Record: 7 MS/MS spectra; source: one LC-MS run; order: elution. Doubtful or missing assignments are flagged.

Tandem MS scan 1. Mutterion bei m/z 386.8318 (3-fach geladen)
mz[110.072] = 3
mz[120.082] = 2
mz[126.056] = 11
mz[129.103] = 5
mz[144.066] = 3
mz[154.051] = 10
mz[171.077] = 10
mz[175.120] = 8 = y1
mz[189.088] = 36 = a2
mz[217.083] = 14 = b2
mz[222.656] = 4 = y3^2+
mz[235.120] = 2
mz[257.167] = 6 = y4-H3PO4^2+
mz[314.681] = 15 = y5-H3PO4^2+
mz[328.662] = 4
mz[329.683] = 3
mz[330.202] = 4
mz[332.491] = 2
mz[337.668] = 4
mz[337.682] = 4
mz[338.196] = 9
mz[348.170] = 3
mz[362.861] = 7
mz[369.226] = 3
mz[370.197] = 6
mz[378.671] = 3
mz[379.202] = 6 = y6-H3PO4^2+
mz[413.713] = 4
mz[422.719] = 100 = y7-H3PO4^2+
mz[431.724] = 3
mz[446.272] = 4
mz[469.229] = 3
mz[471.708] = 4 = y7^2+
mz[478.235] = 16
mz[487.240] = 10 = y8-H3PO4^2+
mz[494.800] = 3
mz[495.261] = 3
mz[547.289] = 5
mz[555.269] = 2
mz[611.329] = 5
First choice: SESEDS(ph)IRR - 99%
Modifications: phosphorylation on S6
Intensity explained: 58%
Cleavages seen: 3 of 8

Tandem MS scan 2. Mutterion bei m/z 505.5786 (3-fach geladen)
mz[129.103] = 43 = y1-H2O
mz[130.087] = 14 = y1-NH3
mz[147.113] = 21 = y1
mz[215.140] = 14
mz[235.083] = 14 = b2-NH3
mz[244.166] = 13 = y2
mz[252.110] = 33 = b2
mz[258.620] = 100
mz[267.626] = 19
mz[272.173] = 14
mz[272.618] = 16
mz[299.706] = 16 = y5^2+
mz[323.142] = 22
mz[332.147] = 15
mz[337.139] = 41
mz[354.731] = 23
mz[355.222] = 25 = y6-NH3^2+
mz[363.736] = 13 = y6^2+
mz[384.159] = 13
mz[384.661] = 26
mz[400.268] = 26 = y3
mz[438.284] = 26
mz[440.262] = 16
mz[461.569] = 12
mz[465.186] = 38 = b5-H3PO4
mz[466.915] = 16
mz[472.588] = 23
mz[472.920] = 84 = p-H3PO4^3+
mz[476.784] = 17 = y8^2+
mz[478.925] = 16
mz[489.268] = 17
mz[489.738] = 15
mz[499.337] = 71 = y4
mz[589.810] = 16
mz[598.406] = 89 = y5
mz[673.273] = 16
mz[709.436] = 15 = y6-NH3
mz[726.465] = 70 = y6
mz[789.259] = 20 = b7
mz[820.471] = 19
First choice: NHGSS(ph)PEQVVRPK - 65%; or NHGS(ph)SPEQVVRPK - 35%
Too few site-determining ions to place the modification firmly.
From protein: E3 ubiquitin-protein ligase Praja-2 (PJA2, O43164)

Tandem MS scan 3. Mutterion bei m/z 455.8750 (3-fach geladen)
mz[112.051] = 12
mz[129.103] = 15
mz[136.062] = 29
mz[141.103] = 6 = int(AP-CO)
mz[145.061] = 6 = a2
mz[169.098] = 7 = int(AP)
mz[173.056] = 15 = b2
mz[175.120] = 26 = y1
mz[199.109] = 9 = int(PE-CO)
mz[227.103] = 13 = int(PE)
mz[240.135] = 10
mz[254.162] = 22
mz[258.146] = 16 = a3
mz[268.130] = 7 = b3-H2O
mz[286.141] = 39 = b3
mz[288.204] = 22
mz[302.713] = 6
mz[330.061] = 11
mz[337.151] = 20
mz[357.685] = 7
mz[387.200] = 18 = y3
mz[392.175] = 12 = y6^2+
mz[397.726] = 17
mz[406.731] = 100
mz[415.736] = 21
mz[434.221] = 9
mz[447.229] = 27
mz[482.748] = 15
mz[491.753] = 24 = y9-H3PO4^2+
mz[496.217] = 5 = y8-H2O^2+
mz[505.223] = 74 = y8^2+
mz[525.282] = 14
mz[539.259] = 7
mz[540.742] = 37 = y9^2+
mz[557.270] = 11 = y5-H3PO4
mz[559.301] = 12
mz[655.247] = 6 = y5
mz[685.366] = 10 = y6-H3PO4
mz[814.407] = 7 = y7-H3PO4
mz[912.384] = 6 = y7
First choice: DGLAPEKTS(ph)PDR - 85%; or DGLAPEKT(ph)SPDR - 15%
Too few site-determining ions to place the modification firmly.
Modifications: phosphorylation on S9
Intensity explained: 49%
Cleavages seen: 8 of 11
From protein: Arginine/serine-rich coiled-coil protein 2 (RSRC2, Q7L4I2)

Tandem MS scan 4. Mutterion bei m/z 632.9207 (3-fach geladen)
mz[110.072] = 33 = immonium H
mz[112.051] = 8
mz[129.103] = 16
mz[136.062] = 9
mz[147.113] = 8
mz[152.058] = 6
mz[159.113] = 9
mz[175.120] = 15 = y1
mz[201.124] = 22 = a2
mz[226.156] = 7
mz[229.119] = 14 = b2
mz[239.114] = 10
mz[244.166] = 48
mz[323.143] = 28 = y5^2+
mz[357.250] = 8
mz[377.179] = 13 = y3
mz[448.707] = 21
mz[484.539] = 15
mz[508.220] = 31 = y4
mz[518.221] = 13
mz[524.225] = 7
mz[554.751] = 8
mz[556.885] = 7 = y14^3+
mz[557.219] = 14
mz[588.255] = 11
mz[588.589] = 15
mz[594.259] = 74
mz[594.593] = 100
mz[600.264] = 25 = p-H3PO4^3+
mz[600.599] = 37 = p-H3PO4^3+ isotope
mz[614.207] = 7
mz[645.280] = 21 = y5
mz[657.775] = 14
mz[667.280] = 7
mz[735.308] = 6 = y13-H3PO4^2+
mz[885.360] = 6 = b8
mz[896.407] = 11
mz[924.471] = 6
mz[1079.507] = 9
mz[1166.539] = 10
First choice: DLTHSDSES(ph)SLHMSDR - 40%; or DLTHSDSESS(ph)LHMSDR - 40%; or other - 20%
Too few site-determining ions to place the modification firmly.

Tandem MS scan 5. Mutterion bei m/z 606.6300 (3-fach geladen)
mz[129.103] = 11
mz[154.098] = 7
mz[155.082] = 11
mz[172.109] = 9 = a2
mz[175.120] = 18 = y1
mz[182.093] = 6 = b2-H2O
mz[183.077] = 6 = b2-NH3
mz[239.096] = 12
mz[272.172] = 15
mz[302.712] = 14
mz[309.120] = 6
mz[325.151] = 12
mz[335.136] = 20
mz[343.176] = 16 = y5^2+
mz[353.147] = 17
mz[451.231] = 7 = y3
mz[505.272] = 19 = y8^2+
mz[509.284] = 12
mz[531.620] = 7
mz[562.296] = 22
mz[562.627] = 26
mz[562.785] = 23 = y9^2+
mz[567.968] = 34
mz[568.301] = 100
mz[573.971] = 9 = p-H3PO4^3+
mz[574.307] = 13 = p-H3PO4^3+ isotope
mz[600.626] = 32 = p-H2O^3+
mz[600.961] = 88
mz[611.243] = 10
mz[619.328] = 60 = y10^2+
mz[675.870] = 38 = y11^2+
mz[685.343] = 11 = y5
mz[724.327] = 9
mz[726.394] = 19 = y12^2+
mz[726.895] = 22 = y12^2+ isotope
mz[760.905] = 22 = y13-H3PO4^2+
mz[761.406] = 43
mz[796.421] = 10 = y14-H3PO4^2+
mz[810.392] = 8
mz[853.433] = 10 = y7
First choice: QAS(ph)TLIDRPAPHFER - 98%
Modifications: phosphorylation on S3
Intensity explained: 42%
Cleavages seen: 9 of 14
From protein: Band 4.1-like protein 2 (EPB41L2, O43491)

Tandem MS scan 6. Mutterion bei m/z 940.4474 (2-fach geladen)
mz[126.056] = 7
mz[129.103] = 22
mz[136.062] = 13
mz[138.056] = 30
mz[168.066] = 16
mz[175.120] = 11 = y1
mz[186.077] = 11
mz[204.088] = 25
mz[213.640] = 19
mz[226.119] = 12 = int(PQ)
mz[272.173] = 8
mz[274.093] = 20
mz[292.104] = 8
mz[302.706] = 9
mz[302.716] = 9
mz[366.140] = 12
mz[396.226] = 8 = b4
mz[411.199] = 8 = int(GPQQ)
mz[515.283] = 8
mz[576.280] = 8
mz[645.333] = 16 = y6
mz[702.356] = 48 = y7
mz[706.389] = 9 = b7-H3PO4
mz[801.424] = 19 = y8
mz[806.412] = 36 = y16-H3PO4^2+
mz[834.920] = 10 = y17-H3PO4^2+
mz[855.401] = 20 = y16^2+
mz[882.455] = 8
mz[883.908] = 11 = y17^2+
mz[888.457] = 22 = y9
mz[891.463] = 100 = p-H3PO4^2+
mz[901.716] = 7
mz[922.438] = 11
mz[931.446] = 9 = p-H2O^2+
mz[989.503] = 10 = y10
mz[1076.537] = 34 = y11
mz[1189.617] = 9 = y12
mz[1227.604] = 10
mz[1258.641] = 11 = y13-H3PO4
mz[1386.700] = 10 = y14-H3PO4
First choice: IGPQQS(ph)ISTSVGPSASQR - 90%
Modifications: phosphorylation on S6
Intensity explained: 61%
Cleavages seen: 11 of 17
From protein: Ras-related protein Rab-2B (RAB2B, Q8WUD1)

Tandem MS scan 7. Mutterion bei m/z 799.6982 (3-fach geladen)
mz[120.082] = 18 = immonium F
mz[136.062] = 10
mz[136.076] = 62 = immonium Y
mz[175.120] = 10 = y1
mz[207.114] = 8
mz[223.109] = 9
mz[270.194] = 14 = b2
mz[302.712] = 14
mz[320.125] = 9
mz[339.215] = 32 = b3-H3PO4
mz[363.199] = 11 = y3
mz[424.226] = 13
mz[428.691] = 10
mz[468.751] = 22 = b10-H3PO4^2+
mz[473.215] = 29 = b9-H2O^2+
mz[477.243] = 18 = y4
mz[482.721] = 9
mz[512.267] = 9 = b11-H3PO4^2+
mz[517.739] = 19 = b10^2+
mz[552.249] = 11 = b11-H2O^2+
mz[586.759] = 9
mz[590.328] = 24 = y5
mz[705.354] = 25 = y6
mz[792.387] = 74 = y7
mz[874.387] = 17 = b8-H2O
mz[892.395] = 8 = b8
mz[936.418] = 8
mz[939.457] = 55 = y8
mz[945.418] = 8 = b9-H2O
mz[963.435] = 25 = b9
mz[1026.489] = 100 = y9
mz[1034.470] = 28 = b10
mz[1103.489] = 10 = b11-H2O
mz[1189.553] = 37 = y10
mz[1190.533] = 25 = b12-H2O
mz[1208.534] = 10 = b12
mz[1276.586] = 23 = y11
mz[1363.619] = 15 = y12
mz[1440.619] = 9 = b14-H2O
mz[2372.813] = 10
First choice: RLS(ph)PPSSSAASSYSFSDLNSTR - 85%; or RLSPPS(ph)SSAASSYSFSDLNSTR - 10%
Too few site-determining ions to place the modification firmly.
Modifications: phosphorylation on S3
Intensity explained: 87%
Cleavages seen: 14 of 21
From protein: Emerin (EMD, P50402)

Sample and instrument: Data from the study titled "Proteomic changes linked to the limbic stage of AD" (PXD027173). The biological source of the sample is Homo sapiens. Protease: trypsin. MS instrument: Q Exactive HF | fragmentation: HCD.